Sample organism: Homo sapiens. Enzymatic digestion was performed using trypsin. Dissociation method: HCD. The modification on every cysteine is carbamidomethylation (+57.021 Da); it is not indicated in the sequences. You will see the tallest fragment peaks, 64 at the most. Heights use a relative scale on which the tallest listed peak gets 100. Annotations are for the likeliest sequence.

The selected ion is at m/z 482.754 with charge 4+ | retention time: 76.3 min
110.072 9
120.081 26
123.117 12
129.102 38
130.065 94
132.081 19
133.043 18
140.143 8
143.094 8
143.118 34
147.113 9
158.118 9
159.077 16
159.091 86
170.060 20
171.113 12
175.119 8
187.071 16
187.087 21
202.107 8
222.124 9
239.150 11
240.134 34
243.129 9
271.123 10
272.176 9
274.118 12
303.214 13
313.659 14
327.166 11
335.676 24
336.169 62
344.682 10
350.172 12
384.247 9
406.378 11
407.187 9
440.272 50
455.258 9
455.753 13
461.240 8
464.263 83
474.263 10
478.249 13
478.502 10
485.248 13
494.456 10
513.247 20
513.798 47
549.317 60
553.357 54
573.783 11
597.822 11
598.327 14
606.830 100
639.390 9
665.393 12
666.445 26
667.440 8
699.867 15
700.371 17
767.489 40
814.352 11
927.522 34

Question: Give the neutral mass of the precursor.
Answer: By the relation M = (m/z − 1.00728) × 4, M is 1926.987 Da.

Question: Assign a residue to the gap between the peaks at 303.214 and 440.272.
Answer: Delta = 137.058; match: histidine (H) (residue mass 137.059).

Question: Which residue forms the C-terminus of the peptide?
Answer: K, lysine.

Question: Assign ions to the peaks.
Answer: 110.072 (imm H) | 120.081 (b2-H2O^2) | 129.102 (y1-H2O) | 133.043 (imm C(cam)) | 143.118 (internal-AV-CO) | 147.113 (y1) | 159.077 (internal-DA-CO) | 159.091 (imm W) | 171.113 (internal-AV) | 187.071 (internal-DA) | 239.150 (b2-H2O) | 240.134 (b2-NH3) | 274.118 (internal-SW) | 303.214 (y2) | 327.166 (b3-NH3) | 384.247 (y6^2) | 407.187 (b6-H2O^2) | 440.272 (y3) | 455.258 (y7-H2O^2) | 455.753 (y7-NH3^2) | 464.263 (y7^2) | 478.249 (precursor-H2O^4) | 478.502 (precursor-NH3^4) | 513.247 (b4-NH3) | 513.798 (y8^2) | 549.317 (y9^2) | 553.357 (y4) | 597.822 (y10-H2O^2) | 598.327 (y10-H2O^2 M+1) | 606.830 (y10^2) | 666.445 (y5) | 699.867 (y11^2) | 700.371 (y11^2 M+1) | 767.489 (y6) | 814.352 (b6-NH3) | 927.522 (y7)

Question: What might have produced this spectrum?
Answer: {"QKSWWDAVCTLIHRK": "secure"}

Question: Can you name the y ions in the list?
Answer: y1, y2, y3, y4, y5, y6, y7, y8, y9, y10 and y11.

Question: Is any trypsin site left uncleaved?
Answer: 2: after K2 and R14.